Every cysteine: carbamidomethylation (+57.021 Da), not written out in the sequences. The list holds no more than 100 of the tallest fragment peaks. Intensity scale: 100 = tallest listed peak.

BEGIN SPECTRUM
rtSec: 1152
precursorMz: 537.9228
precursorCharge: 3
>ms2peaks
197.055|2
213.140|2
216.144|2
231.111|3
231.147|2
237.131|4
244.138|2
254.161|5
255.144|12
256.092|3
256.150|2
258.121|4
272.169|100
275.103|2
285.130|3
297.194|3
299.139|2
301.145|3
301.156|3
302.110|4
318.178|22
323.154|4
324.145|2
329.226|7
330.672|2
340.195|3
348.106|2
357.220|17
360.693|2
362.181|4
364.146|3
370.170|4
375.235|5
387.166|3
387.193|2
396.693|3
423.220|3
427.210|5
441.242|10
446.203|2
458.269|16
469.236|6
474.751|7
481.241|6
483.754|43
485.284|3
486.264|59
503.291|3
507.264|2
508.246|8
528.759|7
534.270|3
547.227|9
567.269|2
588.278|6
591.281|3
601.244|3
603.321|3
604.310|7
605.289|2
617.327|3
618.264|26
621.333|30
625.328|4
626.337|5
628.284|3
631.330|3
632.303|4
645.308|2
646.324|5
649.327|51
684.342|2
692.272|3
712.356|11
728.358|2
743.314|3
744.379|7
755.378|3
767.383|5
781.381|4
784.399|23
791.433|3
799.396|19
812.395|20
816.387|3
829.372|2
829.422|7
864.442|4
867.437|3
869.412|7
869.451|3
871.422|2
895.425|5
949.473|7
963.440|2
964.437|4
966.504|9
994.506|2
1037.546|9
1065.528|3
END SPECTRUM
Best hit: RSLEYYT[Dehydrated]VACDPR, probability 0.90
Modified residues: dehydration on T7; Theoretical neutral mass: 1610.7511 Da; Mass error: -2.8 ppm; Intensity explained: 54%; Bond coverage: 10 of 12; Precursor neutral mass: 1610.747 Da; Stretches of unproven order: R1-S2, P12-R13
Peak annotations: 216.144 [a2], 244.138 [b2], 254.161 [y2-H2O], 255.144 [y2-NH3], 272.169 [y2], 329.226 [a3], 340.195 [b3-NH3], 357.220 [b3], 370.170 [y3-NH3], 387.193 [y3], 458.269 [a4], 469.236 [b4-NH3], 486.264 [b4], 547.227 [y4], 601.244 [y5-NH3], 618.264 [y5], 621.333 [a5], 632.303 [b5-NH3], 649.327 [b5], 784.399 [a6], 812.395 [b6], 895.425 [b7], 963.440 [y8], 966.504 [a8], 994.506 [b8], 1065.528 [b9]

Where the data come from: Species sampled: Mus musculus. Sample conditions: material: spleen macrophages; health: beta-thalassemia; genotype: Hbbth3/+ (heterozygous beta1/beta2 globin deletion). Digestion of the proteins employed trypsin. MS instrument: timsTOF Pro 2.